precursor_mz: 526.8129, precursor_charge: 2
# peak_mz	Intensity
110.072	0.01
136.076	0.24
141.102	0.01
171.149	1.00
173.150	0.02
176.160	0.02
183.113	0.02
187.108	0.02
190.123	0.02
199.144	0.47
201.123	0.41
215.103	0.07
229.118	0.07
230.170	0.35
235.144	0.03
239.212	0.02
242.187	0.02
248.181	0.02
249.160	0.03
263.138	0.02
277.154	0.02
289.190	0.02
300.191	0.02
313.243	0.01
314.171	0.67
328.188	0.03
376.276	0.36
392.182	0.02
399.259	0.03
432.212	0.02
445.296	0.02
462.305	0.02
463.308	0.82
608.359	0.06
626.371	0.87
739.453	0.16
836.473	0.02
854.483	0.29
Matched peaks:
136.076	imm. Y
171.149	a2
187.108	int(VD-CO)
199.144	b2
201.123	int(DI-CO)
215.103	int(VD)
229.118	int(DI)
230.170	tag ion
249.160	int(IY-CO)
277.154	int(IY)
314.171	b3
328.188	int(VDI)
376.276	y1
392.182	int(DIY)
445.296	y2-H2O
463.308	y2
608.359	y3-H2O
626.371	y3
739.453	y4
836.473	y5-H2O
854.483	y5
Top candidate: VVDIYSK[TMT6plex], near certain, 99%
Elemental formula: C46[13C]4H82N9[15N]O14; Calculated mass: 1051.6117 Da; Error: -0.4 ppm; Backbone bonds with an ion: 5 of 6; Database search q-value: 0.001

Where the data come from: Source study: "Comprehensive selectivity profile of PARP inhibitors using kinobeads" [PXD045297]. The analysed material came from Homo sapiens. Conditions of this sample: material: lysate mix of HEK293, K-562, HepG2 cells and placenta; method: kinobeads pull-down, TMT labelled. The protein sample was treated with trypsin for digestion.